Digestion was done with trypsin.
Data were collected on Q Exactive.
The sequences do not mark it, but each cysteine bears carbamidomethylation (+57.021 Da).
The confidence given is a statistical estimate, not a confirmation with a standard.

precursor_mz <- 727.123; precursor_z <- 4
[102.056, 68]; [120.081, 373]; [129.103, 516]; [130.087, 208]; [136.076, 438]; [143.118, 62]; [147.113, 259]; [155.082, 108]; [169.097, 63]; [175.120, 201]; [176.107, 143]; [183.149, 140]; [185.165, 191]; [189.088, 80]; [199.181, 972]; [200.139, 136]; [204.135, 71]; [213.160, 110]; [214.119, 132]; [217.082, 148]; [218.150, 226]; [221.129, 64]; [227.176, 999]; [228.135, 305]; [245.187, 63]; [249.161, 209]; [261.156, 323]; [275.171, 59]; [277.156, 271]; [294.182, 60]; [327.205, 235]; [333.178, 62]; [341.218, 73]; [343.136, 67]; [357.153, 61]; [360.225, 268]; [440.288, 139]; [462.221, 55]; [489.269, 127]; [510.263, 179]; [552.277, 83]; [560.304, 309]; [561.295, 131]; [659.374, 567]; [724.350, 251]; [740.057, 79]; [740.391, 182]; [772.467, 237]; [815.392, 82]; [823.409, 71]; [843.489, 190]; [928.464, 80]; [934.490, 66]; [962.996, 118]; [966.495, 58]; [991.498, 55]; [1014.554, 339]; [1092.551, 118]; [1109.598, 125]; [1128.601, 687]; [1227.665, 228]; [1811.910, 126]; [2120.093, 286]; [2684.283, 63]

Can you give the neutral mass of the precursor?
Take the m/z, subtract 1.00728, multiply what remains by 4, and you get 2904.463 Da.

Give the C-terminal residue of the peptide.
Lysine (K).

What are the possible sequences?
SENDKLAGINFDKVNPATGPLYVEDAK [0.99]

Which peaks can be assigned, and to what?
102.056 (E immonium); 120.081 (F immonium); 129.103 (y1-H2O); 130.087 (y1-NH3); 136.076 (Y immonium); 147.113 (y1); 189.088 (a2); 200.139 (y2-H2O); 217.082 (b2); 218.150 (y2); 333.178 (y3); 462.221 (y4); 561.295 (y5); 724.350 (y6); 740.391 (y21^3); 815.392 (b8); 823.409 (b15^2); 928.464 (b9); 934.490 (y8); 991.498 (y9); 1092.551 (y10)
Another precursor seems to contribute: LLVNGNAIVAEVGGK/2 at m/z 727.43, with 204.135 (y2); 227.176 (b2); 261.156 (y3); 360.225 (y4); 440.288 (b4); 489.269 (y5); 560.304 (y6); 659.374 (y7); 1014.554 (y11); 1128.601 (y12); 1227.665 (y13)